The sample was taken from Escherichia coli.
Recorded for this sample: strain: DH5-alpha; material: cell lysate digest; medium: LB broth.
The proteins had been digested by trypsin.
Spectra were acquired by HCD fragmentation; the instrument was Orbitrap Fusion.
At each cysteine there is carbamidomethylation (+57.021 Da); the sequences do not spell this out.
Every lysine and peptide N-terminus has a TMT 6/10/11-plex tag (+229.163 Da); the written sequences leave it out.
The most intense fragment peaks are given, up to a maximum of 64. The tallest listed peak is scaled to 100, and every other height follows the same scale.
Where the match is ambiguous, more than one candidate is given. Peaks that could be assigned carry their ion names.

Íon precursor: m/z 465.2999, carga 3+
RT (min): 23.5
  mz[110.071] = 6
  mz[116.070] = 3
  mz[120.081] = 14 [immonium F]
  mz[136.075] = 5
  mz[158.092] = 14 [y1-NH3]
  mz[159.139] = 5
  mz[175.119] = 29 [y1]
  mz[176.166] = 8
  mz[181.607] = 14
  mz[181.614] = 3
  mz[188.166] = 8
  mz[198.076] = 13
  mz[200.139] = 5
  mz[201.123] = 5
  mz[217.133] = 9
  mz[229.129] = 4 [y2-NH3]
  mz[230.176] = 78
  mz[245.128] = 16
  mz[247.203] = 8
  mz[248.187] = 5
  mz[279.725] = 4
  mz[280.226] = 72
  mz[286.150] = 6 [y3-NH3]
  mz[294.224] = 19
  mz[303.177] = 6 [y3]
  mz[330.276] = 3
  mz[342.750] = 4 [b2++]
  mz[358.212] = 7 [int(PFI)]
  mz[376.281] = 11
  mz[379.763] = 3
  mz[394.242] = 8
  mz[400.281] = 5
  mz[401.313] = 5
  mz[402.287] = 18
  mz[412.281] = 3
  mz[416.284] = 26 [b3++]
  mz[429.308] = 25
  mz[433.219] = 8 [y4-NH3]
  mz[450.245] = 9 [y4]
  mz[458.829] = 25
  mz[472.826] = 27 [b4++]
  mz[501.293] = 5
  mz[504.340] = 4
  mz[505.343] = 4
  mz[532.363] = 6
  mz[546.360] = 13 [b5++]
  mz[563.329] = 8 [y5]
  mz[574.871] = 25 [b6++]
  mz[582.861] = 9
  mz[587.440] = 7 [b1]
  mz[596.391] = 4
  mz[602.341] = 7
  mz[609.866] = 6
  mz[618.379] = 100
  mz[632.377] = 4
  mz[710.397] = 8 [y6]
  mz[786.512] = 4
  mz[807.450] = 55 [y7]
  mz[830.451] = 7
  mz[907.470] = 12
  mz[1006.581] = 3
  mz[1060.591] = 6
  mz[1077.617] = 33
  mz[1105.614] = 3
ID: KPFIFGAR (prob. 99%)
Mass error: +9.4 ppm
Share of listed intensity explained: 31%
Cleavages seen: 7 of 7
From protein: Small ribosomal subunit protein uS2 (rpsB, P0A7V2)
Order not fixed by the main ion series: none